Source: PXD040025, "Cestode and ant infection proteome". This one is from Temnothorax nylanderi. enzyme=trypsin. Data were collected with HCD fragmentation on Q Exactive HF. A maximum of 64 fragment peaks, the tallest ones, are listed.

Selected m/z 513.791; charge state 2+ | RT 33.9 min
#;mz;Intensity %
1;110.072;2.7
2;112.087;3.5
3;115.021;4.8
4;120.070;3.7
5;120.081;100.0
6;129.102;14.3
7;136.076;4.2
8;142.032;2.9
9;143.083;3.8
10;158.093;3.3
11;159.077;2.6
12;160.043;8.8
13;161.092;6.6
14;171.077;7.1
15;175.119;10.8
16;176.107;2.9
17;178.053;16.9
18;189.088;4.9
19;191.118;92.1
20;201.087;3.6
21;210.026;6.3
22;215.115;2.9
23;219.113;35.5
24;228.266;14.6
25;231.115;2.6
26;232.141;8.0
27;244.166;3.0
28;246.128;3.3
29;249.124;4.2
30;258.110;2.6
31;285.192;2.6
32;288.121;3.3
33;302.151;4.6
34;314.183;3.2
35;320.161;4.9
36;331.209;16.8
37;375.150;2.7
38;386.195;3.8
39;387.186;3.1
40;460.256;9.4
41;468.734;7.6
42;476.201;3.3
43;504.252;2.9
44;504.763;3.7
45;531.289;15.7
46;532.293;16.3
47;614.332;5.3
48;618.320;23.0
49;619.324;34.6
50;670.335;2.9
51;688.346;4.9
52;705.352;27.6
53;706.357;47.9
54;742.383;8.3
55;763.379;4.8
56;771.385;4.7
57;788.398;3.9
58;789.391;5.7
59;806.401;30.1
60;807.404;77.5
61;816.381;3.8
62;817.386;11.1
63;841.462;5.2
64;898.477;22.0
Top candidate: KGVQYIYR
Chance of being right: 90%
Next best: none
Modified residues: none; Monoisotopic mass: 1025.5658 Da; Matched intensity: 8%; Bond coverage: 5 of 7; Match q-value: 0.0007; Precursor neutral mass: 1025.567 Da
Fragment matches:
mz,ion
175.119,y1+ +R
614.332,y4+ +YIY
742.383,y5+ +Q
841.462,y6+ +V
898.477,y7+ +G
285.192,b3+ +KGV
158.093,y1-NH3+
112.087,immonium R-NH3
136.076,immonium Y
Likely co-fragmented peptide: AFTSSAEVGR/2 at m/z 512.76, with b2+ 219.113, y2+ 232.141, b3+ 320.161, y3+ 331.209, y5+ 531.289, y6+ 618.320, y7+ 705.352, y8+ 806.401